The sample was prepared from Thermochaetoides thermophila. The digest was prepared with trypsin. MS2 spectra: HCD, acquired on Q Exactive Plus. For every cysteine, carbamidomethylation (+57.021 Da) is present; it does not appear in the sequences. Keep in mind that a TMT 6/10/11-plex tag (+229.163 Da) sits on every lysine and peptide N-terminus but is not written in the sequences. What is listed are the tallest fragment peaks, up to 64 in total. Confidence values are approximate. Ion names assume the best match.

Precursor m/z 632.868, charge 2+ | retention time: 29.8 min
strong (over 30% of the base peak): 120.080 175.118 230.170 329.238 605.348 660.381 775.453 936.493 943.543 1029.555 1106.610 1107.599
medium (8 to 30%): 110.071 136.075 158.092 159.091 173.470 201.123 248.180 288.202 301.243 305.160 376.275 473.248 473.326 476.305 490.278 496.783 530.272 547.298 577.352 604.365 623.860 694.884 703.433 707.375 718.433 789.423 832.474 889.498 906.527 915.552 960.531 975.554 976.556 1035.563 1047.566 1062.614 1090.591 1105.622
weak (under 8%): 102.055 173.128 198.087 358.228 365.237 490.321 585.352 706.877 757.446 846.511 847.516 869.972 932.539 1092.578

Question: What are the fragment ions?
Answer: 102.055 (Imm-E) | 120.080 (Imm-F) | 158.092 (y1-NH3) | 175.118 (y1) | 230.170 (cleaved tag) | 301.243 (a1) | 305.160 (y2-NH3) | 329.238 (b1) | 473.248 (y4-NH3) | 476.305 (b2) | 490.278 (y4) | 530.272 (y5-NH3) | 547.298 (y5) | 577.352 (a3) | 605.348 (b3) | 623.860 (parent-H2O(2+)) | 660.381 (y6) | 718.433 (b4) | 757.446 (b5-H2O) | 775.453 (b5) | 789.423 (y7) | 915.552 (a7) | 936.493 (y8) | 943.543 (b7)

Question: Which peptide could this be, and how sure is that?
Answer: {"VFELGPAFR": "near certain"}

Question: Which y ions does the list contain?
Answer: y1, y4, y5, y6, y7 and y8.